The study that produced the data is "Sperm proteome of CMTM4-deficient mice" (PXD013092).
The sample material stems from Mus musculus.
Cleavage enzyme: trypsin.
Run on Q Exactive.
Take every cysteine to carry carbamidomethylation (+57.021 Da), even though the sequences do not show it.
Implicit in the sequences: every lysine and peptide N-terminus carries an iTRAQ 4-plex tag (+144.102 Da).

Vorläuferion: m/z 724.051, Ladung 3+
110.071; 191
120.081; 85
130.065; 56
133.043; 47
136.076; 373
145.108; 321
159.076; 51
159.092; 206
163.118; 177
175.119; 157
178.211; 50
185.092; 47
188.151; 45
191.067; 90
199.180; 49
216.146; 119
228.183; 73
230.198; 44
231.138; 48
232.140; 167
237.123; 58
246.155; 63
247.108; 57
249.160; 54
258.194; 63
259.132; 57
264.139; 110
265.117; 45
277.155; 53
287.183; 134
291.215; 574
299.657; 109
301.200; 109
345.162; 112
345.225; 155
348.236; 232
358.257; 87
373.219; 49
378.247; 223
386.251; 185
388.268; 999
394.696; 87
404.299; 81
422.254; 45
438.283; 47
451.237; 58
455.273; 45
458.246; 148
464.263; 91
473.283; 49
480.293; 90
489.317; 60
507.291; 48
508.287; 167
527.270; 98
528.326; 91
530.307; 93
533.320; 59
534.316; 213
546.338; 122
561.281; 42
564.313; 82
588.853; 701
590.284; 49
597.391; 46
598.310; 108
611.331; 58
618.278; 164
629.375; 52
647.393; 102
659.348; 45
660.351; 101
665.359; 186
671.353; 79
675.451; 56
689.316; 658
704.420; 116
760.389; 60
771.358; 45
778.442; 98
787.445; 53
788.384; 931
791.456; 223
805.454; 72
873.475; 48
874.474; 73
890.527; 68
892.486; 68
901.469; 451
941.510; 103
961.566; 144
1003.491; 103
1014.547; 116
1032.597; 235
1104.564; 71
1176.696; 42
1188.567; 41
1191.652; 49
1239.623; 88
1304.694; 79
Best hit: ANQCAVILYTSGTTGTPK
Posterior probability: 0.99
Mods: only the fixed ones | Cleavages seen: 13 of 17 | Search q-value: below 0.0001 | Source protein: Long-chain-fatty-acid--CoA ligase ACSBG2 (Acsbg2, Q2XU92) | Location: 218-235 | Organism: Mus musculus | Order not shown by the fragments: N2-Q3, Y9-T10, G12-T14
Peak identities:
133.04	imm(C(cam))
136.08	imm(Y)
145.11	intact tag
188.15	a1
216.15	b1
291.22	y1
388.27	y2
458.25	b3
489.32	y3
528.33	y4-H2O
546.34	y4
590.28	a4
618.28	b4
629.38	y5-H2O
689.32	b5
760.39	a6
771.36	b6-NH3
787.45	y7-H2O
788.38	b6
805.45	y7
873.48	a7
874.47	y8-H2O
892.49	y8
901.47	b7
1014.55	b8